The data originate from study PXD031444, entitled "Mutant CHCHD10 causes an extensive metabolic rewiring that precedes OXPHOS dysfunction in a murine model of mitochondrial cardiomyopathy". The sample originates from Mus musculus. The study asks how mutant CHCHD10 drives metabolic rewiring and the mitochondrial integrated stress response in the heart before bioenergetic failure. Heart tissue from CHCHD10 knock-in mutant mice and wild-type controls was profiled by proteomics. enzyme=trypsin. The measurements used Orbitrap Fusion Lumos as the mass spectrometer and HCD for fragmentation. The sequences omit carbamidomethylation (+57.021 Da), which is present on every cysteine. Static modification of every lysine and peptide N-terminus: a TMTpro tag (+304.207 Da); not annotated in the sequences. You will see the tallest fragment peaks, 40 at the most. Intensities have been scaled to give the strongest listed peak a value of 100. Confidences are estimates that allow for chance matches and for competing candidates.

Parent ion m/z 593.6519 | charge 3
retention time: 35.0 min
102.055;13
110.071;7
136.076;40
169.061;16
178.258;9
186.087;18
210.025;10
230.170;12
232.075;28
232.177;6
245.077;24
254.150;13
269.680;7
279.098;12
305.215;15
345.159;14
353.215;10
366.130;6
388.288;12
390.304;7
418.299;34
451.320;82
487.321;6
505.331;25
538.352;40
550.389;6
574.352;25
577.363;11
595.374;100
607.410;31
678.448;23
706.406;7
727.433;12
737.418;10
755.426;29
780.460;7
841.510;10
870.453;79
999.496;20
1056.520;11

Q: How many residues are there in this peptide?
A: Residues: 11.

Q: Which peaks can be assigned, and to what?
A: y3 (595.374), y1 (451.320), b5 (870.453), y2 (538.352), imm Y (136.076), b1 (418.299), b4 (755.426), b3-H2O (574.352), b2 (505.331), internal DE (245.077), b6 (999.496), internal GQ (186.087), cleaved tag (305.215), imm E (102.055), internal YD (279.098), a4 (727.433), b7 (1056.520), y3-H2O (577.363), b4-H2O (737.418), y4-H2O(2+) (353.215), a1 (390.304), y2(2+) (269.680), y5 (780.460), y4-NH3 (706.406), internal SYD (366.130), b2-H2O (487.321)

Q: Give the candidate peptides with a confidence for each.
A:
  LSSYDEGQGSK (prob. 99%)

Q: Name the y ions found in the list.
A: y1, y2, y3 and y5.

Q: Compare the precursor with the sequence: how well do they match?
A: From the calculated m/z, 593.6521, an error of -0.3 ppm follows.